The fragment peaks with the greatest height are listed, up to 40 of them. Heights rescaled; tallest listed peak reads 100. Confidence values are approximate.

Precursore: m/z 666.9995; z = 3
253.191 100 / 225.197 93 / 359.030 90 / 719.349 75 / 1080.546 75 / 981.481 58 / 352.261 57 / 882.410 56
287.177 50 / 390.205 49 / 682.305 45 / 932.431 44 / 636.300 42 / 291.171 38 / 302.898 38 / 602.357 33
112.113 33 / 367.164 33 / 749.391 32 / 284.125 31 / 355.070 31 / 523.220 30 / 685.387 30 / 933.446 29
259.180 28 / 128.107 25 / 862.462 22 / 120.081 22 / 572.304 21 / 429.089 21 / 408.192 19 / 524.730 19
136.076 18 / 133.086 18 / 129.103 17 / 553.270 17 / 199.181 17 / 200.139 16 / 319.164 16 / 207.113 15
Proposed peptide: [Acetyl]-LYAYEPADTALLLDNM[Oxidation]K (90%)
Precursor error: +5.5 ppm; Backbone bonds with an ion: 9 of 16; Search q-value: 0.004; Source protein: Anterior gradient protein 2 homolog (AGR2, O95994); Location: 149-165; Neutral mass: 1997.977 Da; Order taken from the database: L1-Y2, P6-A10, N15-K17
Fragment assignments:
* 128.107 = a1+
* 129.103 = y1-H2O+
* 136.076 = imm(Y)
* 284.125 = PAD internal
* 291.171 = a2+
* 319.164 = b2+
* 390.205 = b3+
* 408.192 = y3+
* 523.220 = y4+
* 553.270 = b4+
* 572.304 = y5-CH4SO+
* 636.300 = y5+
* 682.305 = b5+
* 685.387 = y6-CH4SO+
* 749.391 = y6+
* 862.462 = y7+

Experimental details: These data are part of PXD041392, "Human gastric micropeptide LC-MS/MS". Organism(s): Homo sapiens. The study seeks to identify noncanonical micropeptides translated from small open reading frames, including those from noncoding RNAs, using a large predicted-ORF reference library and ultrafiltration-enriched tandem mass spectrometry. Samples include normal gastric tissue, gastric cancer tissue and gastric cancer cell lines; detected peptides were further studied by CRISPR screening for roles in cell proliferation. The protein sample was treated with trypsin for digestion. The spectra come from Orbitrap Fusion Lumos, and fragmentation was by HCD.